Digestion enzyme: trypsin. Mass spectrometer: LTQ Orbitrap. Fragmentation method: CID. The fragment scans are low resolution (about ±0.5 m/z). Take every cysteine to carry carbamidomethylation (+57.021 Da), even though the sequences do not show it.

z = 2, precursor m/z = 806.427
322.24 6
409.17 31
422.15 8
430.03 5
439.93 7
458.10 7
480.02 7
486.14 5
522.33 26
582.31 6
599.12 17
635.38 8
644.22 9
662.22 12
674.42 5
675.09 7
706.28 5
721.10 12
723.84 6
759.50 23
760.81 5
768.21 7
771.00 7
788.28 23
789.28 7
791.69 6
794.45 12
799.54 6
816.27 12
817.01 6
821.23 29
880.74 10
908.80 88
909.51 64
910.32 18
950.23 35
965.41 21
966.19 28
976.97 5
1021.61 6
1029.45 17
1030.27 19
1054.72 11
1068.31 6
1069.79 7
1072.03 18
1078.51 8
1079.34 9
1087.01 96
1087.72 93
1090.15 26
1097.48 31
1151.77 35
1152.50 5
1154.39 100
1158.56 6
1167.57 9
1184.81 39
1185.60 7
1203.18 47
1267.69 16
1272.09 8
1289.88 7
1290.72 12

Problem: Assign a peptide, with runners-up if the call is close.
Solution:
- GLSSLGFEDALLSFR, 0.99

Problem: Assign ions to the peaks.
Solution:
- 322.24: y2+
- 409.17: y3+
- 430.03: a5+
- 439.93: b5-H2O+
- 458.10: b5+
- 522.33: y4+
- 635.38: y5+
- 644.22: b7-H2O+
- 662.22: b7+
- 706.28: y6+
- 721.10: y13++
- 821.23: y7+
- 950.23: y8+
- 1079.34: y9-H2O+
- 1090.15: b11+
- 1097.48: y9+
- 1154.39: y10+
- 1267.69: y11+
- 1290.72: b13+

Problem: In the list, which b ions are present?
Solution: b5, b7, b11 and b13.

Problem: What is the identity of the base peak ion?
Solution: That peak, m/z 1154.39, is y10+: the last 10 residues (GFEDALLSFR), charge 1+.